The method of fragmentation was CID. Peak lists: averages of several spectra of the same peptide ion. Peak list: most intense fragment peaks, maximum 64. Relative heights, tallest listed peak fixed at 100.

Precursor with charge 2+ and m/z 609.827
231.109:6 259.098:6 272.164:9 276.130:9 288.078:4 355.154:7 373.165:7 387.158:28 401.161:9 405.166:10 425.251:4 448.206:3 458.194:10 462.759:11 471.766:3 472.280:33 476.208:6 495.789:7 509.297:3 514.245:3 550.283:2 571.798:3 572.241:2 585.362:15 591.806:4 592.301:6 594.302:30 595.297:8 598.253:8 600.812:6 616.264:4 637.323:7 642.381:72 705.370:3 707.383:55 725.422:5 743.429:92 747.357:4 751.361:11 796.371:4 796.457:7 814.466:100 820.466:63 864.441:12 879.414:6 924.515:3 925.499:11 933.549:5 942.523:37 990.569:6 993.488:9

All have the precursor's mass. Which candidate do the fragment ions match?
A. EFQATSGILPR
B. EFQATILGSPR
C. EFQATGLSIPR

Option C: EFQATGLSIPR.

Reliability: 99%
Peak annotations: y2 (272.16), internal-FQ (276.13), b3-H2O (387.16), b3 (405.17), a4 (448.21), b4-H2O (458.19), y9-H2O++ (462.76), y9++ (471.77), y4 (472.28), b4 (476.21), y5 (585.36), parent-H2O++ (600.81), b6-H2O (616.26), y6 (642.38), y7-H2O (725.42), y7 (743.43), b7 (747.36), y8-H2O (796.46), y8 (814.47), y9-H2O (924.52), y9-NH3 (925.50), y9 (942.52)